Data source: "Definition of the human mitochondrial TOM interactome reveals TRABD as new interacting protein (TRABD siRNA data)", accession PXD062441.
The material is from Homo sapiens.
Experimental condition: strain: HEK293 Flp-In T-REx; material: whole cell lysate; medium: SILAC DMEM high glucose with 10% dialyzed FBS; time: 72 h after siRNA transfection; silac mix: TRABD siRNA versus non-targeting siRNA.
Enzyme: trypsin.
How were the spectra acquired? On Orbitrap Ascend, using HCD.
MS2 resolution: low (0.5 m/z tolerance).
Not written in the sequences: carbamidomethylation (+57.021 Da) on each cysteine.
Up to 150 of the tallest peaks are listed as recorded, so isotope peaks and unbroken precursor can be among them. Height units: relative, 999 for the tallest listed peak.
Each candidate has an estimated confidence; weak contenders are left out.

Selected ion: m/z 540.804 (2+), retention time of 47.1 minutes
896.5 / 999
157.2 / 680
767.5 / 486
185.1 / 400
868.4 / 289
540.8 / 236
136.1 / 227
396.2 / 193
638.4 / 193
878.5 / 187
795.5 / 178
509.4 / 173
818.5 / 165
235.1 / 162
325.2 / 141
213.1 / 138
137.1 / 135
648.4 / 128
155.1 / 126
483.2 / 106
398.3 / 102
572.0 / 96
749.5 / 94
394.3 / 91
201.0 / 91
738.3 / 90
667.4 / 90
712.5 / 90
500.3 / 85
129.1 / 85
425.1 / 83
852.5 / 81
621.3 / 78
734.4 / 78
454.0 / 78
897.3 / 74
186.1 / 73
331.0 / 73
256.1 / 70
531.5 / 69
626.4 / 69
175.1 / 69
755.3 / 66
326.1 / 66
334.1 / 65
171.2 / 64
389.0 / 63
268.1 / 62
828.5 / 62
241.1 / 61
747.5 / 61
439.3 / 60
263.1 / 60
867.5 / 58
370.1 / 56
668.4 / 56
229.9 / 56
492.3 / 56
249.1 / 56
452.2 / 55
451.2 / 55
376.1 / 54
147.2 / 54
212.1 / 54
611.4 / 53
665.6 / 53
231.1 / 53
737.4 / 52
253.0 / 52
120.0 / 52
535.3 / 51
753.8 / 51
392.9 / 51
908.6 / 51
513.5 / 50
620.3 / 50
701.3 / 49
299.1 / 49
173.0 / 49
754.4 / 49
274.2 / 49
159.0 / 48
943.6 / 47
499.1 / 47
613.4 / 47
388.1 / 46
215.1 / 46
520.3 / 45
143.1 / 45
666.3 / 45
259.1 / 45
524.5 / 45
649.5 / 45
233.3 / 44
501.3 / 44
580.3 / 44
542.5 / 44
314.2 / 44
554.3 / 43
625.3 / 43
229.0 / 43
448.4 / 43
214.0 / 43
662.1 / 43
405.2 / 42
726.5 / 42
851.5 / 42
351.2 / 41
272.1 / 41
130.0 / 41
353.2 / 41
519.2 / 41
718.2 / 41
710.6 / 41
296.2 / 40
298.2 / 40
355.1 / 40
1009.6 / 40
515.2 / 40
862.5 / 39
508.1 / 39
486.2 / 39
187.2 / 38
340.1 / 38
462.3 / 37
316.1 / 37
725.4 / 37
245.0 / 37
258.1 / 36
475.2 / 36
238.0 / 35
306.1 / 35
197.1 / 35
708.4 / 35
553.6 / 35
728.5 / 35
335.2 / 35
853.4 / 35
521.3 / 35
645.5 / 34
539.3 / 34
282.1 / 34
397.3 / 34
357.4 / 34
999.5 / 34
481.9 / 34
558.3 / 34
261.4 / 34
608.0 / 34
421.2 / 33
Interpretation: ALEEELAGLK(+8.01) (99%)
PTMs: a heavy SILAC label on K10
Formula: C41[13C]6H81N9[15N]2O17
Calculated monoisotopic mass: 1079.5954 Da
Bond coverage: 8 of 9
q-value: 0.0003
Neutral mass: 1079.593 Da
Order taken from the database: G8-L9
Explained peaks: y1 = 155.1; a2 = 157.2; b2 = 185.1; b3-H2O = 296.2; b3 = 314.2; y3 = 325.2; y4 = 396.2; y4 13C = 397.3; b4-H2O = 425.1; y5 = 509.4; y6 = 638.4; b6-H2O = 667.4; b7-H2O = 738.3; y7-H2O = 749.5; y7 = 767.5; y8-H2O = 878.5; y8 = 896.5; y9 = 1009.6